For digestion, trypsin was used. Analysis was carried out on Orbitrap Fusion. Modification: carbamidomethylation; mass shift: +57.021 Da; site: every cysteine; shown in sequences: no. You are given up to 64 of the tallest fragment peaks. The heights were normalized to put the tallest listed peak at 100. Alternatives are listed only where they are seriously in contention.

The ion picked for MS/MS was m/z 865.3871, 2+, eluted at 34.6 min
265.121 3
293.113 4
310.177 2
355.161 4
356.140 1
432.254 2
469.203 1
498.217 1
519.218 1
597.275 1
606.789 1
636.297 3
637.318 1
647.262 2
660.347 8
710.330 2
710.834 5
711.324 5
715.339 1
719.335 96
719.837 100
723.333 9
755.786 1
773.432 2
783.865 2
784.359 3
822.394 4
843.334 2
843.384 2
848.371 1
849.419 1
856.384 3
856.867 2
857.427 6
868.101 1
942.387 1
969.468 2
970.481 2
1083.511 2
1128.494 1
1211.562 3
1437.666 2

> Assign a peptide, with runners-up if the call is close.
YEPEQNFVSYYYK
How sure: high, 99%

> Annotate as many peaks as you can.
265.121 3 a2
293.113 4 b2
310.177 2 y2
355.161 4 int. PEQ
356.140 1 ?
432.254 2 ?
469.203 1 int. PEQN
498.217 1 ?
519.218 1 b4
597.275 1 y9-H2O++
606.789 1 ?
636.297 3 y4
637.318 1 ?
647.262 2 b5
660.347 8 ?
710.330 2 y11-H2O++
710.834 5 y11-NH3++
711.324 5 ?
715.339 1 int. PEQNFV
719.335 96 y11++
719.837 100 y11++ isotope
723.333 9 y5
755.786 1 ?
773.432 2 ?
783.865 2 y12++
784.359 3 ?
822.394 4 y6
843.334 2 ?
843.384 2 ?
848.371 1 ?
849.419 1 ?
856.384 3 precursor-H2O++
856.867 2 precursor-NH3++
857.427 6 ?
868.101 1 ?
942.387 1 ?
969.468 2 y7
970.481 2 ?
1083.511 2 y8
1128.494 1 ?
1211.562 3 y9
1437.666 2 y11

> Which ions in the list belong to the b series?
b2, b4 and b5.

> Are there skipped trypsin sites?
None.

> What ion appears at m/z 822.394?
The ion observed at m/z 822.394 is y6. It represents the last 6 residues (VSYYYK), charge 1+.